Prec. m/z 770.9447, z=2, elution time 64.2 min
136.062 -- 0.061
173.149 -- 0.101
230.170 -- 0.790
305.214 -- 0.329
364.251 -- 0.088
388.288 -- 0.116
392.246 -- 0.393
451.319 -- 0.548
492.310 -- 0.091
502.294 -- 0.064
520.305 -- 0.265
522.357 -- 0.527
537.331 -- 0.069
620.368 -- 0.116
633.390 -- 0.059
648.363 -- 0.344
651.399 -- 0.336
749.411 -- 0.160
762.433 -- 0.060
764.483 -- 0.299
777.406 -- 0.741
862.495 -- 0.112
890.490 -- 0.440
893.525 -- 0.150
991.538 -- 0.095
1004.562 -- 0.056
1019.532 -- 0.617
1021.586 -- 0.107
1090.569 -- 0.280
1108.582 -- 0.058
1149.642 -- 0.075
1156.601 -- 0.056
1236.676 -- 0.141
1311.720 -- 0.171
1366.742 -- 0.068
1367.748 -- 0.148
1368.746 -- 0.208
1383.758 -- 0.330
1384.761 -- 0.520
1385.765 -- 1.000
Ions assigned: 451.32 y1, 522.36 y2, 651.40 y3, 764.48 y4, 893.53 y5, 1021.59 y6, 1149.64 y7, 392.25 b1, 520.31 b2, 648.36 b3, 777.41 b4, 890.49 b5, 1019.53 b6, 1090.57 b7, 633.39 y3-18, 1004.56 y6-17, 502.29 b2-18, 364.25 a1, 492.31 a2, 620.37 a3, 749.41 a4, 862.50 a5, 991.54 a6, 762.43 p-17^2, 305.21 tag ion
Match: [TMTpro]-SQQELEAK[TMTpro]
Posterior probability: 0.99
Calculated monoisotopic mass: 1539.8754 Da
Precursor error: -0.3 ppm
Bonds covered: 7 of 7
Taxon: Homo sapiens
Observed mass: 1539.875 Da
Order not fixed by the main ion series: none

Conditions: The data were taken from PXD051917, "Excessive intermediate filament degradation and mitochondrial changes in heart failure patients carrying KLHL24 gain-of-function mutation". The sample material stems from Homo sapiens. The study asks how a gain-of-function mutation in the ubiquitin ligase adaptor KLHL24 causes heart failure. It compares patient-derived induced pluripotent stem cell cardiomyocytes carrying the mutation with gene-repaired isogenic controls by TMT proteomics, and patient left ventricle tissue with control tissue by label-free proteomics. Protein digestion was performed with trypsin. Instrument = Orbitrap Exploris 480; fragmentation = HCD.